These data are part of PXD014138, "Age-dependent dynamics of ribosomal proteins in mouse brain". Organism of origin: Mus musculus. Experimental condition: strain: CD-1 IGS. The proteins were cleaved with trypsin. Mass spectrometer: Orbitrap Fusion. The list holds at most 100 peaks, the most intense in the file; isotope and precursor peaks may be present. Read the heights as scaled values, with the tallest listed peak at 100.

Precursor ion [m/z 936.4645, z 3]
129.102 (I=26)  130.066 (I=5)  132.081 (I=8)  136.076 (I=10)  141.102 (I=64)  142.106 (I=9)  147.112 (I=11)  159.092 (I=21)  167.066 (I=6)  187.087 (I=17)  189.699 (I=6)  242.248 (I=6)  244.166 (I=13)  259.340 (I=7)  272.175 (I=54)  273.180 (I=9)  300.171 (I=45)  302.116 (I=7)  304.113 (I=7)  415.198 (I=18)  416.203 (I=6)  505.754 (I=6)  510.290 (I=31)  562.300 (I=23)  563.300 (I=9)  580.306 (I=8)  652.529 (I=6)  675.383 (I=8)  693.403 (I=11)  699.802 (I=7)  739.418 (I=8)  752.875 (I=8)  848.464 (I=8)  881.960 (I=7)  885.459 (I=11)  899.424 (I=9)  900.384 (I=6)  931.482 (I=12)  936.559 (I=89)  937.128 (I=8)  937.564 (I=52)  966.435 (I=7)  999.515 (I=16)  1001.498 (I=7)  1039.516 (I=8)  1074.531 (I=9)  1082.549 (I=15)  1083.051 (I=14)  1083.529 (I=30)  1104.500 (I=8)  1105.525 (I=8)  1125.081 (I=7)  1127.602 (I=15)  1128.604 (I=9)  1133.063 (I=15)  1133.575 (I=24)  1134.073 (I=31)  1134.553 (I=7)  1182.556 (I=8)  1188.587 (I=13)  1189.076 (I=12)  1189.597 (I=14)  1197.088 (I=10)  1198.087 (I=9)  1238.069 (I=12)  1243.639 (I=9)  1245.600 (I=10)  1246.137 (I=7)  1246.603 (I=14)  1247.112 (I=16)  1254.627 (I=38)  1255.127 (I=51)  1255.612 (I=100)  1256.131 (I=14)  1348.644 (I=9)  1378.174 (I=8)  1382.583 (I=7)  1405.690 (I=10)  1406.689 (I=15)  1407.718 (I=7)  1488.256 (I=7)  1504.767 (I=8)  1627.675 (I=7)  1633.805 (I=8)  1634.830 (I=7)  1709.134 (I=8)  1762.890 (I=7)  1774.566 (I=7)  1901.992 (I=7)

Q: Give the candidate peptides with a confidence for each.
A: LWDQTSSEVKEVYDKNFLDSYIK
Confidence: very strong, 99%

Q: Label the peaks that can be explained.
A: 147.112 y1, 510.290 y4, 885.459 y7, 999.515 y8, 1127.602 y9, 1405.690 y11, 1504.767 y12, 752.875 y12 2+, 1633.805 y13, 1082.549 y18 2+, 1133.063 y19 2+, 1197.088 y20 2+, 1254.627 y21 2+, 300.171 b2, 415.198 b3, 129.102 y1-H2O, 1188.587 y20-NH3 2+, 1245.600 y21-H2O 2+, 1083.529 b18-NH3 2+, 272.175 a2, 304.113 internal-SSE, 136.076 Imm-Y, 159.092 Imm-W, 273.180 a2 iso1, 416.203 b3 iso1, 1083.051 y18 2+ iso1, 1128.604 y9 iso1, 1133.575 y19 2+ iso1, 1134.073 y19 2+ iso2, 1255.127 y21 2+ iso1, 1406.689 y11 iso1